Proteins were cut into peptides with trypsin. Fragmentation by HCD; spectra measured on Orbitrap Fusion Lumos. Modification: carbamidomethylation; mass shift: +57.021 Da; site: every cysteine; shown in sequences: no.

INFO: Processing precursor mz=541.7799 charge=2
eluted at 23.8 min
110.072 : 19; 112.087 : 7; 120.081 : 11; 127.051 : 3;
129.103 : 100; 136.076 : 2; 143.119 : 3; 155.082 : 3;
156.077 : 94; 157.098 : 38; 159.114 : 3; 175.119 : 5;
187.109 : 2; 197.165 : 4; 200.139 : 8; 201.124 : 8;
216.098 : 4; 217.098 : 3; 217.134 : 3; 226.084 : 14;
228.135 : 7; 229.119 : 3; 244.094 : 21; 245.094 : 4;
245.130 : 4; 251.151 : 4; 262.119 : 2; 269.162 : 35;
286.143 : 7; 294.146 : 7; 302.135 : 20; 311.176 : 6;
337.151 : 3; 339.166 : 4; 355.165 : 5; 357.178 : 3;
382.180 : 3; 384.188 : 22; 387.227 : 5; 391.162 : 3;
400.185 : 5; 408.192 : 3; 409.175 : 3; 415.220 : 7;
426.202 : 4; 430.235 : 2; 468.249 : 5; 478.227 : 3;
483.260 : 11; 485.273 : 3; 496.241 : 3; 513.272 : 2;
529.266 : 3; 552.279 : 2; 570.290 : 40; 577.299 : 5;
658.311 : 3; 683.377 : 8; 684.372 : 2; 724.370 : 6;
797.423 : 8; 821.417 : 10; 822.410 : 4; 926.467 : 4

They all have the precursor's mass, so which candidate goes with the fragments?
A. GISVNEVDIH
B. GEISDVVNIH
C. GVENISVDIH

Best fit: C

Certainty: 99%
Explained peaks: y1 (156.077), y2 (269.162), y3 (384.188), y4 (483.260), y5 (570.290), y6 (683.377), y7 (797.423), y8 (926.467), b2 (157.098), b3 (286.143), b4 (400.185), b5 (513.272), y2-H2O (251.151), y5-H2O (552.279), b4-H2O (382.180), b5-NH3 (496.241), a2 (129.103), a5 (485.273), int SV-CO (159.114), int SV (187.109), int NI-CO (200.139), int IS (201.124), int EN-CO (216.098), int EN-H2O (226.084), int NI (228.135), int VE (229.119), int EN (244.094), int SVD (302.135), int ENI-H2O (339.166), int ENI (357.178), int ISVD (415.220), Imm-H (110.072)